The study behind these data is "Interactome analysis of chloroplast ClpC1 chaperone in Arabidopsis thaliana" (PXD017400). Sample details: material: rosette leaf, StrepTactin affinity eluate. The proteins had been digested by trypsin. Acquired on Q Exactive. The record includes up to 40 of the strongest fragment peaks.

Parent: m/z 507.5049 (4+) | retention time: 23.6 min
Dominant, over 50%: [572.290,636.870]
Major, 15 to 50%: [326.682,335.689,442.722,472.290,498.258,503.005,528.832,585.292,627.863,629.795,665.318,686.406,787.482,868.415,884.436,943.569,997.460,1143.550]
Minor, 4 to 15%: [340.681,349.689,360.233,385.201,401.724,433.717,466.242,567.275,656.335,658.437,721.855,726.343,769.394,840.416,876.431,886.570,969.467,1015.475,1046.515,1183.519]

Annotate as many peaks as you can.
y(7)++ 401.724
y(8)++ 466.242
y(9)+ 1046.515
y(10)+ 1143.550
y(10)++ 572.290
y(11)++ 629.795
y(12)++ 665.318
y(13)++ 721.855
b(4)+ 498.258
b(5)+ 585.292
b(6)++ 349.689
b(7)++ 385.201
b(8)+ 884.436
b(8)++ 442.722
b(16)++ 876.431
b(5)-H2O+ 567.275
b(6)-H2O++ 340.681
b(8)-H2O++ 433.717
parent-H2O++++ 503.005
internal-PDELRD 726.343

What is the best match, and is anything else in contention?
FRGHSLADPDELRDAAEK (prob. 99%)

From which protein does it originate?
Pyruvate dehydrogenase E1 component subunit alpha-3, chloroplastic (PDH-E1 ALPHA, O24457), residues 322 to 339 (not unique: other genes encoding it, 2).

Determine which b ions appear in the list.
b4, b5, b6, b7, b8 and b16.